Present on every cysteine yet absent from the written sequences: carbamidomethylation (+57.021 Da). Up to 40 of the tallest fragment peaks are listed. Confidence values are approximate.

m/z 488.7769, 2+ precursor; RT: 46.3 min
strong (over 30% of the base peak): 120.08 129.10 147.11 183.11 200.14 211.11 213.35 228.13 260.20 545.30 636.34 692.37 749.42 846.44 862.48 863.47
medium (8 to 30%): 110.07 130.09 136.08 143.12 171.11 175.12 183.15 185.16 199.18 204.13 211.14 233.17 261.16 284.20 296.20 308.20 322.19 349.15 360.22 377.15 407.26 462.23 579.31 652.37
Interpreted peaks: 147.11 [y1], 260.20 [y2], 407.26 [y3], 579.31 [y5], 636.34 [y6], 749.42 [y7], 863.47 [y8], 228.13 [b2], 129.10 [y1-H2O], 130.09 [y1-NH3], 846.44 [y8-NH3], 211.11 [b2-NH3], 200.14 [a2], 143.12 [LG-CO internal], 171.11 [LG internal], 233.17 [FI-CO internal], 261.16 [FI internal], 377.15 [GGDF internal], 120.08 [imm(F)]
Candidate peptides: {"LNLGGDFIK": "99%"}
Modifications: none
Theoretical neutral mass: 975.5389 Da
Error: +0.3 ppm
Bond coverage: 7 of 8
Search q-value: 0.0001
Protein's organism: Homo sapiens
Measured neutral mass: 975.539 Da
Residues the ladder does not order: G5-D6

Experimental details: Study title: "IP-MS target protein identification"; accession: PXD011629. Recorded for this sample: material: SDS-PAGE gel band of immunoprecipitate; treatment: immunoprecipitation with monoclonal antibody; extract: antibody pull-down, in-gel digest. For digestion, trypsin was used. Fragmentation by HCD.